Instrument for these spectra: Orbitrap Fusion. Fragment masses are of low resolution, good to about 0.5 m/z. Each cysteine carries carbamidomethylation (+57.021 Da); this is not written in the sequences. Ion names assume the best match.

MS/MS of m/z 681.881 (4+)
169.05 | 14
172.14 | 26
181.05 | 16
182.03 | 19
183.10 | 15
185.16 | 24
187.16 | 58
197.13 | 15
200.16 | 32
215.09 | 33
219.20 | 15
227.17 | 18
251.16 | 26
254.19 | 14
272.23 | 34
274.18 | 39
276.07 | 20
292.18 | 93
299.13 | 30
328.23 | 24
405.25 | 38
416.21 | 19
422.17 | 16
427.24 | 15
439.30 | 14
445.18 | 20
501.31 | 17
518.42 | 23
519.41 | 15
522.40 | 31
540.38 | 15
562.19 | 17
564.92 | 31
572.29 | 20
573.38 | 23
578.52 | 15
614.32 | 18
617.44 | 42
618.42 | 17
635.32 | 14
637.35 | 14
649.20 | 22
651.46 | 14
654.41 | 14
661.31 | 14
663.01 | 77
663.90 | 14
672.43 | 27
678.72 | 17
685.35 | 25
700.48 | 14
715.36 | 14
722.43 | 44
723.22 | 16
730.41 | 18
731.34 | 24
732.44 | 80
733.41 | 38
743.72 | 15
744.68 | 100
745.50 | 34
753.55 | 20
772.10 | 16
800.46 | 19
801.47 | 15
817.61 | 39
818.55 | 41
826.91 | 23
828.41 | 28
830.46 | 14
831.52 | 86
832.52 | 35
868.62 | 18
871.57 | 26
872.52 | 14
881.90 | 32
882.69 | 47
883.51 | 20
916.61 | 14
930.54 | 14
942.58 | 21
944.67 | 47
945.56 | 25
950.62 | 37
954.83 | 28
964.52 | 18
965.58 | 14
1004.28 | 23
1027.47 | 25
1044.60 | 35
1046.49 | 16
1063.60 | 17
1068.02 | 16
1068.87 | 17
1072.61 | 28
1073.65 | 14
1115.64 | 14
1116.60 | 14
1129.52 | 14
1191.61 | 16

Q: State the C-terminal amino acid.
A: The residue is lysine (K).

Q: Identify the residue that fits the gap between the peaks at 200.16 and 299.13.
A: Gap 98.97: valine (V), residue mass 99.07.

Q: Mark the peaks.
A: 292.18: y2, 405.25: y3, 518.42: y4, 617.44: y5, 732.44: y6, 831.52: y7, 944.67: y8, 1072.61: y9, 954.83: y15++, 1004.28: y16++, 200.16: b2, 299.13: b3, 753.55: b12++, 826.91: b13++, 274.18: y2-H2O, 501.31: y4-NH3, 445.18: b4-NH3, 572.29: b5-H2O, 663.01: b11-H2O++, 172.14: a2, 618.42: y5 M+1, 733.41: y6 M+1, 832.52: y7 M+1, 945.56: y8 M+1, 1073.65: y9 M+1

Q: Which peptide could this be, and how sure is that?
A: QAVYQQVYR[+10.0083]PVYFQLVDVLLHK[+8.0142] - 0.99